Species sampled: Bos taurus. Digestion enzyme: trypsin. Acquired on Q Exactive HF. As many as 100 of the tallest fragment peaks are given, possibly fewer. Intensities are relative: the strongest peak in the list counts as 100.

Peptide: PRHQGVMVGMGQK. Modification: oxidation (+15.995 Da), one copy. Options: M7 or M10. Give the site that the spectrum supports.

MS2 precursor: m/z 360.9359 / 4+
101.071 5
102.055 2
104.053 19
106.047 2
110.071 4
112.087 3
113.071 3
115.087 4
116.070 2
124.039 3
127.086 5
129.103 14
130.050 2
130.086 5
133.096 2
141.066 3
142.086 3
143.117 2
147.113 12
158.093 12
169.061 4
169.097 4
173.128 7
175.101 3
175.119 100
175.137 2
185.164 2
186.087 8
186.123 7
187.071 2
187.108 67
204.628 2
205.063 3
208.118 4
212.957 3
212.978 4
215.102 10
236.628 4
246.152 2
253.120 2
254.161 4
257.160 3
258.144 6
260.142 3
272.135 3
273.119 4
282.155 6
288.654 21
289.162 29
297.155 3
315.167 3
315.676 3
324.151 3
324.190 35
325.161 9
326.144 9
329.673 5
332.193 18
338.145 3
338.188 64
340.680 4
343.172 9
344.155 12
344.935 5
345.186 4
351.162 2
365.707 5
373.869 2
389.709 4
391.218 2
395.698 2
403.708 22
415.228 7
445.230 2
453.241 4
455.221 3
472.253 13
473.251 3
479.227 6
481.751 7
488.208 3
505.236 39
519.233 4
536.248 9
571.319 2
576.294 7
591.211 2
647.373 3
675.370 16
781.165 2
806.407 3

b7^2 at 403.708, b9^2 at 481.751 and y5 at 536.248 can be matched with the modification on M10, but not with it on M7. site: M10 | peptide: PRHQGVMVGM(+15.99)GQK.

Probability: 99%
Peak labels: 187.108 [b3-18^2], 338.188 [b6^2], 403.708 [b7^2], 288.654 [b5^2], 104.053 [imm. M], 332.193 [y3], 675.370 [b6], 129.103 [y1-18], 472.253 [y5-64], 147.113 [y1], 536.248 [y5], 481.751 [b9^2], 576.294 [b5], 415.228 [y4-64], 258.144 [y2-17], 479.227 [y4], 130.086 [y1-17], 101.071 [imm. Q], 344.935 [parent-64^4], 329.673 [b6-17^2], 110.071 [imm. H], 453.241 [b8^2], 254.161 [b2], 345.186 [parent-64^4 isotope], 260.142 [b4^2], 315.167 [y3-17], 806.407 [b7], 647.373 [a6], 112.087 [imm. R-17], 257.160 [y2-18], 391.218 [b3], 571.319 [y6-64]